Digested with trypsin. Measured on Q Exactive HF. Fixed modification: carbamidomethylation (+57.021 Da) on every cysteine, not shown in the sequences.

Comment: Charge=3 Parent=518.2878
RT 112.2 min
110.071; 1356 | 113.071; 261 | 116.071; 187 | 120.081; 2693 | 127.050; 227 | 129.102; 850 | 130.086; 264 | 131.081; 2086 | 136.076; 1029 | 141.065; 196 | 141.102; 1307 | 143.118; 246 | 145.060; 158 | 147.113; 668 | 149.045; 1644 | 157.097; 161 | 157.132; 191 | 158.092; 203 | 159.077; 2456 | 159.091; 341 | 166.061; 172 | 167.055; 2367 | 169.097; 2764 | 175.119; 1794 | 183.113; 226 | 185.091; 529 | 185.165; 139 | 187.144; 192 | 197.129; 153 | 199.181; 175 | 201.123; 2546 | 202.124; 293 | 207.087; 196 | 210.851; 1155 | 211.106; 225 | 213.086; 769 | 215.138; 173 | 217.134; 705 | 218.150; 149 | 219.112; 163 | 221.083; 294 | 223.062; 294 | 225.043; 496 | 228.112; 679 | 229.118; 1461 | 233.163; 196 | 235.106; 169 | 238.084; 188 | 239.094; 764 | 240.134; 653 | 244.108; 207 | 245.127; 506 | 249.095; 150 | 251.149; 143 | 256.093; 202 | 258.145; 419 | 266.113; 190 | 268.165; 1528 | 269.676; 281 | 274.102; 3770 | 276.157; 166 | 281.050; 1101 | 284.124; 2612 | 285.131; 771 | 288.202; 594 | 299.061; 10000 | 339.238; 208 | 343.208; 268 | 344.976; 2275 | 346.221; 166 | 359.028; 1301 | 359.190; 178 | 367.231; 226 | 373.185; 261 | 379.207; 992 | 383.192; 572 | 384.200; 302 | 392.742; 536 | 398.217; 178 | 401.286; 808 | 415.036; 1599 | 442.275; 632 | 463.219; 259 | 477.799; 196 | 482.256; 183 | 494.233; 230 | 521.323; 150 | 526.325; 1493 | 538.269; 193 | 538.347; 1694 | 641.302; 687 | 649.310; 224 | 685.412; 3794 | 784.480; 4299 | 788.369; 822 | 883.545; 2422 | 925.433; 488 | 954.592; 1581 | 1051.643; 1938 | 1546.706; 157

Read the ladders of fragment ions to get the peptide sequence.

In neutral form, the 3+ precursor at m/z 518.2878 has a mass of 1551.842 Da.

Series: y; read from: C-terminus; start: water plus a proton (19.018):
y1 175.119: +156.101 = R
y2 288.202: +113.083 = L/I
y3 401.286: +113.084 = L/I
y4 538.347: +137.061 = H
y5 685.412: +147.065 = F
y6 784.480: +99.068 = V
y7 883.545: +99.065 = V
y8 954.592: +71.047 = A
y9 1051.643: +97.051 = P
MH+ exceeds the last y ion by 501.21, corresponding to a gap, left open

b-ion series, N-terminus onward, starting at 1.007 (a proton):
b2 159.077: +158.070 = a gap, perhaps A + S, or G + T
b3 274.102: +115.025 = D

Between the cleavages of b 274.102 and y 1051.643, by the precursor mass: 228.11 = a gap, perhaps D + L/I, or E + V, or M + P

Partial sequence: <gap 158.070>D<gap 228.11>PAVVFHLLR. L is written for L/I.

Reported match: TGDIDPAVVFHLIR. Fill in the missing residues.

Gap 158.070 -> TG (158.069)
Gap 228.11 -> ID (228.111)
Total: 1551.841 Da calculated, 1551.842 Da from the precursor.

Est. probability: 99%
Fragment annotation:
y6 784.480
y5 685.412
b3 274.102
imm(F) 120.081
internal DPA 284.124
b2 159.077
y7 883.545
a2 131.081
y9 1051.643
y1 175.119
y4 538.347
y8 954.592
internal PAV 268.165
y9 2+ 526.325
imm(H) 110.071
y3 401.286
y7 2+ 442.275
y2 288.202
internal DPAV 383.192
y6 2+ 392.742
internal VFH 384.200
y4 2+ 269.676
y5 2+ 343.208
internal PAVV 367.231
y1-NH3 158.092
b3-H2O 256.093
b2-H2O 141.065
y8 2+ 477.799
internal FHL 398.217
y4-NH3 521.323